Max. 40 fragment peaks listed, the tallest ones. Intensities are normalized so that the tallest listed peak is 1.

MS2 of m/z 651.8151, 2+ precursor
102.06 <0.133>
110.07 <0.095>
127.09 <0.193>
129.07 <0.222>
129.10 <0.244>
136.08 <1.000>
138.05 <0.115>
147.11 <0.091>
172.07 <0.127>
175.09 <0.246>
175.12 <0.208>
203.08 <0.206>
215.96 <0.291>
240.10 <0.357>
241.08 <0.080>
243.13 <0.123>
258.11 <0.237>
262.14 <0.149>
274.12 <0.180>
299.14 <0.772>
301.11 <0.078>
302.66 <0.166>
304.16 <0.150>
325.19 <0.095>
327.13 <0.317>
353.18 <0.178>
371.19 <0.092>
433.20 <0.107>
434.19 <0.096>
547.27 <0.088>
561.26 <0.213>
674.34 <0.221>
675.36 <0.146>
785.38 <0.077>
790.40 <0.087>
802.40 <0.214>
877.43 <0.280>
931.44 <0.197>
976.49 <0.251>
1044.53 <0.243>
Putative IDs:
- YYVSDKLGDDK, probability 99%
PTMs: none
Precursor error: +1.3 ppm
Explained intensity: 42%
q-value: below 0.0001
Observed mass: 1301.616 Da
Residues whose order the peaks leave open: G8-D9
Annotated peaks:
102.06 <0.133> <n/a>
110.07 <0.095> <n/a>
127.09 <0.193> <n/a>
129.07 <0.222> <n/a>
129.10 <0.244> <y1-18>
136.08 <1.000> <imm Y>
138.05 <0.115> <n/a>
147.11 <0.091> <y1>
172.07 <0.127> <n/a>
175.09 <0.246> <n/a>
175.12 <0.208> <n/a>
203.08 <0.206> <n/a>
215.96 <0.291> <n/a>
240.10 <0.357> <n/a>
241.08 <0.080> <n/a>
243.13 <0.123> <n/a>
258.11 <0.237> <n/a>
262.14 <0.149> <y2>
274.12 <0.180> <n/a>
299.14 <0.772> <a2>
301.11 <0.078> <n/a>
302.66 <0.166> <n/a>
304.16 <0.150> <n/a>
325.19 <0.095> <n/a>
327.13 <0.317> <b2>
353.18 <0.178> <n/a>
371.19 <0.092> <n/a>
433.20 <0.107> <n/a>
434.19 <0.096> <y4>
547.27 <0.088> <y5>
561.26 <0.213> <n/a>
674.34 <0.221> <n/a>
675.36 <0.146> <y6>
785.38 <0.077> <n/a>
790.40 <0.087> <y7>
802.40 <0.214> <n/a>
877.43 <0.280> <y8>
931.44 <0.197> <n/a>
976.49 <0.251> <y9>
1044.53 <0.243> <n/a>

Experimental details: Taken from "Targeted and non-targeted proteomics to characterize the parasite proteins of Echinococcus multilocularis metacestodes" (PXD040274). Sample from Echinococcus multilocularis. Recorded for this sample: material: metacestode vesicle tissue; method: nanoLC C18, Q Exactive, data-dependent label-free. The digestion used trypsin. Fragmentation used: HCD.